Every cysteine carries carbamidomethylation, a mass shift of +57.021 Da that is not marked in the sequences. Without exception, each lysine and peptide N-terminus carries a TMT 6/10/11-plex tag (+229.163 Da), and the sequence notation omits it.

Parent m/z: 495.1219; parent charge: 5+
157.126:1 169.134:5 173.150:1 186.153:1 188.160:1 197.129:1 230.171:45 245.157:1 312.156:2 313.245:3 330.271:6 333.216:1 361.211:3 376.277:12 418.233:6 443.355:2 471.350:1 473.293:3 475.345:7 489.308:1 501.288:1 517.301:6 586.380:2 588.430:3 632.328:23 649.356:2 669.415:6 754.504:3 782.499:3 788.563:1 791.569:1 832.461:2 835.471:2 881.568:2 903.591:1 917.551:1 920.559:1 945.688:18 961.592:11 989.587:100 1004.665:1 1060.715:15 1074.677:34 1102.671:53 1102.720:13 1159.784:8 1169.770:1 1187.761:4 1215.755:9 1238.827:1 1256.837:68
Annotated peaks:
376.277: y1
475.345: y2
588.430: y3
945.688: y4
1060.715: y5
1159.784: y6
1256.837: y7
361.211: b1
418.233: b2
517.301: b3
632.328: b4
989.587: b5
1102.671: b6
1215.755: b7
1238.827: y7-H2O
333.216: a1
489.308: a3
961.592: a5
1074.677: a6
1187.761: a7
169.134: int. PV-CO
197.129: int. PV
312.156: int. PVD
443.355: int. KI-CO
471.350: int. KI
473.293: int. DK
586.380: int. DKI
669.415: int. PVDK
782.499: int. PVDKL
881.568: int. PVDKLV
230.171: whole tag
Call: MGVDKIIPVDKLVK (99%)
PTMs: only the fixed ones | Molecular formula: C103[13C]16H207N21[15N]4O27S | Monoisotopic mass: 2470.5732 Da | Precursor error: -0.0 ppm | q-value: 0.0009 | From protein: Microtubule-associated protein RP/EB family member 1 (MAPRE1, Q15691) | Observed mass: 2470.573 Da

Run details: Source species: Homo sapiens. The protease here was trypsin. Spectrometer: Q Exactive HF-X. Charge deconvolution was applied to those fragments whose charge was readable.